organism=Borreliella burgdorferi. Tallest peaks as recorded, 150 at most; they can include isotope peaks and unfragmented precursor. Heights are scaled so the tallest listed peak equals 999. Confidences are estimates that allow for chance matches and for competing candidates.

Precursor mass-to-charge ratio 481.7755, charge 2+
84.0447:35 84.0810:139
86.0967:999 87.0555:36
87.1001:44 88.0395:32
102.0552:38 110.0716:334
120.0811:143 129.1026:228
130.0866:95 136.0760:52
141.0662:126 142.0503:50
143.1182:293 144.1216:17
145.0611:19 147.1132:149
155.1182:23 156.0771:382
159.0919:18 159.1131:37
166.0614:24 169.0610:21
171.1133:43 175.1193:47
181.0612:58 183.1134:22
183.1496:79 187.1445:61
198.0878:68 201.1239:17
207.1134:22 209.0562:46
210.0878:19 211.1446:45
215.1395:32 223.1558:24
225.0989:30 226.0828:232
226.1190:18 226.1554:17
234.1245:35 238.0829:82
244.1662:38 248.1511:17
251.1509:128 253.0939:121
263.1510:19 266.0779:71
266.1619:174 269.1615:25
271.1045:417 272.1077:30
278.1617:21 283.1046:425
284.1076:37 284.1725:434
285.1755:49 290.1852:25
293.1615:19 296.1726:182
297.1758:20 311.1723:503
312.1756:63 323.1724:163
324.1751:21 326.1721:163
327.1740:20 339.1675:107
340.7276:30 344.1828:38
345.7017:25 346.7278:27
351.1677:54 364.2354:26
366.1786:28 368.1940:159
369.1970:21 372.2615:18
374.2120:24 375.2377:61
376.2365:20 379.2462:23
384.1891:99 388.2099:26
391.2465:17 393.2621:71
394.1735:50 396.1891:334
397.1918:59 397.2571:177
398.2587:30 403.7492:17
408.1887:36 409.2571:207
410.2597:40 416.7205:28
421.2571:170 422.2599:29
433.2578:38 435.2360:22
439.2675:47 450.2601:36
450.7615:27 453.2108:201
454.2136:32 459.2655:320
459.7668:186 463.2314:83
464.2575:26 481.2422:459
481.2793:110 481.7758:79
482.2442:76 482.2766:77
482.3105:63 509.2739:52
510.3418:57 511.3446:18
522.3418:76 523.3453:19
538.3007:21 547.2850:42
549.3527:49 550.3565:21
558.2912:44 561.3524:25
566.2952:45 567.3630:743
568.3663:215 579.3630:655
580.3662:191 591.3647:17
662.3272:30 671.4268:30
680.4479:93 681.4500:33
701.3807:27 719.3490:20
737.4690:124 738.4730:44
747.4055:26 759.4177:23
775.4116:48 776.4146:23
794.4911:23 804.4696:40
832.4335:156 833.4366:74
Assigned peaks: {"147.1132": "y1", "284.1725": "y2", "397.2571": "y3", "510.3418": "y4", "453.2108": "b4", "566.2952": "b5", "129.1026": "y1-H2O", "130.0866": "y1-NH3", "266.1619": "y2-H2O", "379.2462": "y3-H2O", "538.3007": "a5", "481.7758": "precursor++", "364.2354": "HLL internal", "84.0810": "immonium K-NH3", "86.0967": "immonium L/I", "110.0716": "immonium H", "87.1001": "immonium L/I isotope", "285.1755": "y2 isotope", "398.2587": "y3 isotope", "454.2136": "b4 isotope", "482.2766": "precursor++ isotope", "511.3446": "y4 isotope"}
Rank 1: (ac)-TATHLLHK
Confidence: 0.99
Chemical formula: C43H71N13O12; Precursor neutral mass: 961.536 Da; Order not fixed by the main ion series: T1-H4